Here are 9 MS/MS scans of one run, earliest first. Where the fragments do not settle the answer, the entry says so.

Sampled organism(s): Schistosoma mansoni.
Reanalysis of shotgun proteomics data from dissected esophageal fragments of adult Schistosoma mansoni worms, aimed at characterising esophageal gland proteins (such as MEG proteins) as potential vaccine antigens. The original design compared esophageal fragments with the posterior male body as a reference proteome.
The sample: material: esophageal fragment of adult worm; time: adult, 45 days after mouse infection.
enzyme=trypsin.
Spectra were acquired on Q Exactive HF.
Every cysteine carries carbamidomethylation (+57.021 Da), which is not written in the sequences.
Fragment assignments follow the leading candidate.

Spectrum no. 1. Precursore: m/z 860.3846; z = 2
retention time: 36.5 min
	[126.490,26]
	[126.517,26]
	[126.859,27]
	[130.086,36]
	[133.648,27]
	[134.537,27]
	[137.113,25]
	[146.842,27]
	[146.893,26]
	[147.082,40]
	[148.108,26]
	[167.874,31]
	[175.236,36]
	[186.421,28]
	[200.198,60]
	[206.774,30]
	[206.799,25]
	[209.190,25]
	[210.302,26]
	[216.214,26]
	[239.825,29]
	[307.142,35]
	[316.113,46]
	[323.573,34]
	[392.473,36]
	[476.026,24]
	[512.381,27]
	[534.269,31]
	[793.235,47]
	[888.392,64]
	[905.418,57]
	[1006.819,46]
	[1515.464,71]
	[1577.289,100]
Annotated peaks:
| m/z | ion |
|---|---|
| 307.142 | y2 |
| 534.269 | y4 |
| 905.418 | y7 |
| 316.113 | b3 |
| 130.086 | y1-NH3 |
| 888.392 | y7-NH3 |
Sequence: AEDANSNLQNELNCK
Reliability: 0.80

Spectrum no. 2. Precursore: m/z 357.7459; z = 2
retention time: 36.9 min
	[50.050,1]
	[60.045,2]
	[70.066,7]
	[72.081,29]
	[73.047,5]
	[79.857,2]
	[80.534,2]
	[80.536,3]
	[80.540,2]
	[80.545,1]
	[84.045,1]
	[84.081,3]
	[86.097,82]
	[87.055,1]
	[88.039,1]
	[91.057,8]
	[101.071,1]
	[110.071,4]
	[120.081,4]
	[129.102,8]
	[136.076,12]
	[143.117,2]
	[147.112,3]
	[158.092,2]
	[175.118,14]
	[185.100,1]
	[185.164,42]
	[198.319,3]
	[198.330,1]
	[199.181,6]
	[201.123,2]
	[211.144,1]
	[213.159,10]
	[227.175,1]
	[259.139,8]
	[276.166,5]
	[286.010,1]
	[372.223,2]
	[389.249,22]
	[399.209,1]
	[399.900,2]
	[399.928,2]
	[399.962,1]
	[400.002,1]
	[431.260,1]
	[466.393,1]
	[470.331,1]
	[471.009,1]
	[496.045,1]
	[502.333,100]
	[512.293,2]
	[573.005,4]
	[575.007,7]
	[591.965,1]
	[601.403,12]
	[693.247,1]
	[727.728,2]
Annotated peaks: nothing assigned
Sequence: no confident match

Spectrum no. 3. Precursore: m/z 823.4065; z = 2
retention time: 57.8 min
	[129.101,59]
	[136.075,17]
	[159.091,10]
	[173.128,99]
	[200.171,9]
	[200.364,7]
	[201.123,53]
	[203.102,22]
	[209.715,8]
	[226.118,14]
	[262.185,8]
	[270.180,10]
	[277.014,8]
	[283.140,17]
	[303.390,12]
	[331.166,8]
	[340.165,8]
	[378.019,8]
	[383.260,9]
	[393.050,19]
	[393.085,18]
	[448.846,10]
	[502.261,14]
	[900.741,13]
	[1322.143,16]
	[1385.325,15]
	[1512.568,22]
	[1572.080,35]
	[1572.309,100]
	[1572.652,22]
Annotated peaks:
| m/z | ion |
|---|---|
| 203.102 | y2 |
| 502.261 | y5 |
| 201.123 | b2 |
| 173.128 | a2 |
| 159.091 | imm. W |
Sequence: SIETDDAIWLGNKPS
Reliability: 0.60

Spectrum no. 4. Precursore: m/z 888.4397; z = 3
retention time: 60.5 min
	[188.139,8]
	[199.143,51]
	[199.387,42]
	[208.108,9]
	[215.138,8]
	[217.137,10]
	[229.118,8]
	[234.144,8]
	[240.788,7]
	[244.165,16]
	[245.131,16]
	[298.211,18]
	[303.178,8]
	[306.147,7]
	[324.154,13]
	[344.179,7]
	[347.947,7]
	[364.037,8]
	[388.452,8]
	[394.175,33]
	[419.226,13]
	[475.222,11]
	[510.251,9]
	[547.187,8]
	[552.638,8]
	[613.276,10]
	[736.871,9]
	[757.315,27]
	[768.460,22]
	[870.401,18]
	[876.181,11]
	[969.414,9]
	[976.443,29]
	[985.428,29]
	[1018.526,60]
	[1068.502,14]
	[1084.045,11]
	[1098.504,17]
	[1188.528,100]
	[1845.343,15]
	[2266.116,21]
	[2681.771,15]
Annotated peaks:
| m/z | ion |
|---|---|
| 394.175 | y3 |
| 757.315 | y6 |
| 870.401 | y7 |
| 985.428 | y8 |
| 1098.504 | y9 |
| 199.143 | b2 |
| 298.211 | b3 |
| 510.251 | int(PPTDV) |
Sequence: VVVMDKPSPPTDVEAIDIYAESCK
Reliability: 0.90
Calculated mass: 2662.2870 Da
Residues the ladder does not order: M4-A15, Y19-E21, S22-K24

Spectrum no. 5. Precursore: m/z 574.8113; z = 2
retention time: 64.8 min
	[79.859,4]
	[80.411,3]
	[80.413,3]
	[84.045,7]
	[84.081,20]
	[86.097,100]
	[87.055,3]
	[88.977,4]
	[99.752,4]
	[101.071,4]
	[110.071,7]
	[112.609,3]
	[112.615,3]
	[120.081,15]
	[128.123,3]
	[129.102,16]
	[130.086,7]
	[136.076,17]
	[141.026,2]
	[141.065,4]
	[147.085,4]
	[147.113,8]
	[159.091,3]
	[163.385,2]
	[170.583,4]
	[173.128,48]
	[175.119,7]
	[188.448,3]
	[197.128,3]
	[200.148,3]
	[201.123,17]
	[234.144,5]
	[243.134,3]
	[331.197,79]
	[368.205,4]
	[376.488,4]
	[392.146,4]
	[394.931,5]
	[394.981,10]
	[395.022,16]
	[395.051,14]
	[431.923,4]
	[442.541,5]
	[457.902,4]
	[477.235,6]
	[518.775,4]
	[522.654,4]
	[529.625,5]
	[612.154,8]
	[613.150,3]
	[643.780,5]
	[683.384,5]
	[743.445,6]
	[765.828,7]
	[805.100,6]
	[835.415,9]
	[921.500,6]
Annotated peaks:
| m/z | ion |
|---|---|
| 147.113 | y1 |
| 234.144 | y2 |
| 331.197 | y3 |
| 835.415 | y7 |
| 201.123 | b2 |
| 129.102 | y1-H2O |
| 130.086 | y1-NH3 |
| 173.128 | a2 |
| 243.134 | int(IE) |
| 392.146 | int(EDF) |
| 84.045 | imm. E-H2O |
| 84.081 | imm. K-NH3 |
| 86.097 | imm. L/I |
| 120.081 | imm. F |
Sequence: SLIEDFIPSK
Reliability: 0.50

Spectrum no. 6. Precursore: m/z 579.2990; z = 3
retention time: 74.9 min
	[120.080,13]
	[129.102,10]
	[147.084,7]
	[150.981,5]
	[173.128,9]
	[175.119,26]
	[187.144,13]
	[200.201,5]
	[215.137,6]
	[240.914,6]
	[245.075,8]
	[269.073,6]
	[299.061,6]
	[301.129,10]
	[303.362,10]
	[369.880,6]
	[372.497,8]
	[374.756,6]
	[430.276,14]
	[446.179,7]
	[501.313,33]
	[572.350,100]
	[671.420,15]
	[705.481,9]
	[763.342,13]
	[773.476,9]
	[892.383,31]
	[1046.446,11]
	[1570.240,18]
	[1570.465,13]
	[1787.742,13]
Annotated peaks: nothing assigned
Sequence: no reliable match
Some peaks fit a peptide that may have been co-isolated: HYYLADEATVAAAIAR, charge 3, m/z 578.96; its peaks: y1 175.119, b2 301.129, y4 430.276, y5 501.313, y6 572.350, y7 671.420, b6 763.342, b7 892.383

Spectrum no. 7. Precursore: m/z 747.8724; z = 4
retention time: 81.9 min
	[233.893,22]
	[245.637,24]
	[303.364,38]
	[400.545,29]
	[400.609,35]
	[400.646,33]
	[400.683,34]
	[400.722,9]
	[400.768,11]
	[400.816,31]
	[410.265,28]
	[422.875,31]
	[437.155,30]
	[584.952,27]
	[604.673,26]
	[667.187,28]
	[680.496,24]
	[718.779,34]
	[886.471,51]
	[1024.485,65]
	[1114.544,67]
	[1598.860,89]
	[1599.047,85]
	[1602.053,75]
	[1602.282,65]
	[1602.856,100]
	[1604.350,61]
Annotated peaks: nothing assigned
Sequence: unidentified

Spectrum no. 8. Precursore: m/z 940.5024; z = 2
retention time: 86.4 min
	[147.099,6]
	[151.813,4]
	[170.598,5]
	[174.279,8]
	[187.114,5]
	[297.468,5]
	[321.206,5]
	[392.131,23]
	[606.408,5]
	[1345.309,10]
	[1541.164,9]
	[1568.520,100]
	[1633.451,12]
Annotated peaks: nothing assigned
Sequence: unknown

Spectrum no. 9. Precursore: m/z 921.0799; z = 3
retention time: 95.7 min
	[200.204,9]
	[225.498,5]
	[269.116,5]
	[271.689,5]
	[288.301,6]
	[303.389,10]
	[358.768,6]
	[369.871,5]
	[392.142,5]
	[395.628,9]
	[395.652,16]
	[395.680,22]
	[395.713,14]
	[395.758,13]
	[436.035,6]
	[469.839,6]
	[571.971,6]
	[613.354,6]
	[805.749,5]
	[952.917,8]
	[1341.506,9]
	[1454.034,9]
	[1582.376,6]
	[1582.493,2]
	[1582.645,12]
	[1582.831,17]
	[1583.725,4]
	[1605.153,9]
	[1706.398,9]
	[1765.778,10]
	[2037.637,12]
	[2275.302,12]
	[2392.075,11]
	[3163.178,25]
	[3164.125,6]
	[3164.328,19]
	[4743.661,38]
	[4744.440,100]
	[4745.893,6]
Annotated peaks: nothing assigned
Sequence: none found